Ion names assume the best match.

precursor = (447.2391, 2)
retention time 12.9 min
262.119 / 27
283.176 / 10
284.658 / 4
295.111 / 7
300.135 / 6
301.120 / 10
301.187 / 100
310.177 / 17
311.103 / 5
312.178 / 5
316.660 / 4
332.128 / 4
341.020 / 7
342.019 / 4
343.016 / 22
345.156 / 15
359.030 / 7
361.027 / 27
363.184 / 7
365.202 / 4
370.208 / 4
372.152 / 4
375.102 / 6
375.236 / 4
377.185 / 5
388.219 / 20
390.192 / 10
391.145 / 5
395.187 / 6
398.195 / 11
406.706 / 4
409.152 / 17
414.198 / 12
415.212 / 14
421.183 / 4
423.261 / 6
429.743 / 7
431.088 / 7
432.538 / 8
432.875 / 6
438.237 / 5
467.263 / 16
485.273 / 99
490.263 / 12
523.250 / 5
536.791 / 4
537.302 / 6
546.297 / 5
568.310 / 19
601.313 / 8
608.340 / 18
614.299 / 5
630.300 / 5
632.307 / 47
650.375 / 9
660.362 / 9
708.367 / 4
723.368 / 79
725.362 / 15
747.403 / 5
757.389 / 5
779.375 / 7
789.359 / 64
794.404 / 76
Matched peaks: [(310.177, "y2"), (372.152, "internal ADAN"), (414.198, "internal DANL"), (423.261, "y3"), (438.237, "p-H2O^2"), (537.302, "y4"), (608.340, "y5"), (723.368, "y6"), (794.404, "y7")]
Sequence: VADANLYK, 99%
PTMs: none
Chemical formula: C40H64N10O13
Precursor mass error: -2.0 ppm
Bonds covered: 6 of 7
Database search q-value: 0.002
Observed mass: 892.464 Da
Probably co-isolated: NFM[Oxidation]PSPGK (2+, m/z 447.21): b2 262.119, y3 301.187, y4 388.219, b3 409.152, y5 485.273, y6 632.307, y7 779.375

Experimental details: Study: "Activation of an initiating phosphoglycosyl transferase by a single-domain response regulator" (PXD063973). Sample from Myxococcus xanthus DK 1622. Sample conditions: strain: DK1622 background; material: cells. For digestion, trypsin was used. Fragmentation: HCD; instrument: Orbitrap Exploris 480.